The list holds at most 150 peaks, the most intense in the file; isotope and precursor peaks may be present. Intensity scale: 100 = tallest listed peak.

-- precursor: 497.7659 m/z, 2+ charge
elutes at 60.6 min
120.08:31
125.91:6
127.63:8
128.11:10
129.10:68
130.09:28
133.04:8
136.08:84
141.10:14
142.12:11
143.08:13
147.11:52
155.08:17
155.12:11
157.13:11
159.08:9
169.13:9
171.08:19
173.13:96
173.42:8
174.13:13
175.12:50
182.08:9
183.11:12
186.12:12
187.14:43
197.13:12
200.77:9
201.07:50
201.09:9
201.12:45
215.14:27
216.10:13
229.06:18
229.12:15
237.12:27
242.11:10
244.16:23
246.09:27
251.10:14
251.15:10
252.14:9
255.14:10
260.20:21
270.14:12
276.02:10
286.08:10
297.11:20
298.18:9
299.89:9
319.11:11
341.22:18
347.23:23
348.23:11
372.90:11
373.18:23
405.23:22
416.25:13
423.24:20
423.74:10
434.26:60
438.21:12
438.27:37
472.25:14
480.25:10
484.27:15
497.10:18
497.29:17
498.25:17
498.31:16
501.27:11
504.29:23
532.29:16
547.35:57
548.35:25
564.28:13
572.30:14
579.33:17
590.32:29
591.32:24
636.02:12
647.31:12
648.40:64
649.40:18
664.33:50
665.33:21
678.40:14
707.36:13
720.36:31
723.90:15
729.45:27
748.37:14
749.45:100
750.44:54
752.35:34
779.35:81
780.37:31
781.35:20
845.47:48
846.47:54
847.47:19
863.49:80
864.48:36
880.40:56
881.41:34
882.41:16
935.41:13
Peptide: MNTTLSSLK
Match confidence: 99%
Backbone bonds with an ion: 8 of 8
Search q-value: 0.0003
From protein: Cytosolic phospholipase A2 (PLA2G4A, P47712)
Protein positions: 308-316
Precursor neutral mass: 993.517 Da
Stretches of unproven order: none
Peak annotations: 129.10 y1-H2O; 130.09 y1-NH3; 147.11 y1; 229.06 b2-NH3; 246.09 b2; 260.20 y2; 347.23 y3; 348.23 y3 13C; 416.25 y4-H2O; 423.24 y8-H2O++; 423.74 y8-H2O++ 13C; 434.26 y4; 547.35 y5; 548.35 y5 13C; 648.40 y6; 649.40 y6 13C; 749.45 y7; 845.47 y8-H2O; 846.47 y8-NH3; 847.47 y8-NH3 13C; 863.49 y8; 864.48 y8 13C
Probably mixed in: LTDC(cam)VVMR, charge 2, m/z 497.25; its peaks: 175.12 y1; 215.14 b2; 405.23 y3; 504.29 y4; 664.33 y5; 779.35 y6; 880.40 y7

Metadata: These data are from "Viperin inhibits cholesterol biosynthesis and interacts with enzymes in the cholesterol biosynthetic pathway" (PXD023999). Biological source: Homo sapiens. Sample details: strain: HEK293T; material: cells; genotype: 3x-FLAG empty vector; treatment: anti-FLAG pull-down; extract: anti-FLAG immunoprecipitation. The proteins had been digested by trypsin. Instrument = Orbitrap Fusion; fragmentation = HCD.